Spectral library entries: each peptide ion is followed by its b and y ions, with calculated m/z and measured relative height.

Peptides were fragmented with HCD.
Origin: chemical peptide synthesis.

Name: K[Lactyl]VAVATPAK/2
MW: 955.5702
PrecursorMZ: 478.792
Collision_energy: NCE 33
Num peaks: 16
147.113 13 y1
218.150 7 y2
293.682 1 y6(2+)
300.192 21 b2
315.203 97 y3
321.695 1 b6(2+)
370.221 1 b7(2+)
371.229 22 b3
416.250 16 y4
470.297 2 b4
487.287 16 y5
541.334 1 b5
586.356 16 y6
642.382 2 b6
657.393 100 y7
756.461 19 y8

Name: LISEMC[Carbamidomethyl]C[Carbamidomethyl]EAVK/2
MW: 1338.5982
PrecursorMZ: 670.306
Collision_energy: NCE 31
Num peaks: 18
147.113 44 y1
227.175 50 b2
246.181 4 y2
314.207 9 b3
317.218 10 y3
383.665 2 y6(2+)
446.261 7 y4
449.185 10 y7(2+)
557.222 4 y9(2+)
606.292 19 y5
734.321 8 b6
766.322 26 y6
894.352 1 b7
897.363 25 y7
1023.394 1 b8
1026.405 14 y8
1113.437 100 y9
1226.521 10 y10

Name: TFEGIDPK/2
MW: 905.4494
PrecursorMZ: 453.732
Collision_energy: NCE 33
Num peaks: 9
147.113 15 y1
244.166 100 y2
249.123 18 b2
359.193 4 y3
378.166 1 b3
435.187 1 b4
529.298 11 y5
658.341 17 y6
805.409 2 y7

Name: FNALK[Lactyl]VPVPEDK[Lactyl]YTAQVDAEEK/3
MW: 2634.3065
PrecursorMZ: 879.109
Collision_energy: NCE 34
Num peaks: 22
147.113 30 y1
262.119 45 b2
276.155 32 y2
333.156 79 b3
405.198 16 y3
446.240 24 b4
476.235 52 y4
591.262 61 y5
646.356 41 b5
690.330 51 y6
745.424 48 b6
818.389 38 y7
842.477 18 b7
847.891 53 y14(2+)
889.426 62 y8
941.545 16 b8
990.474 100 y9
1153.537 64 y10
1353.653 19 y11
1468.680 21 y12
1597.723 7 y13
1694.776 21 y14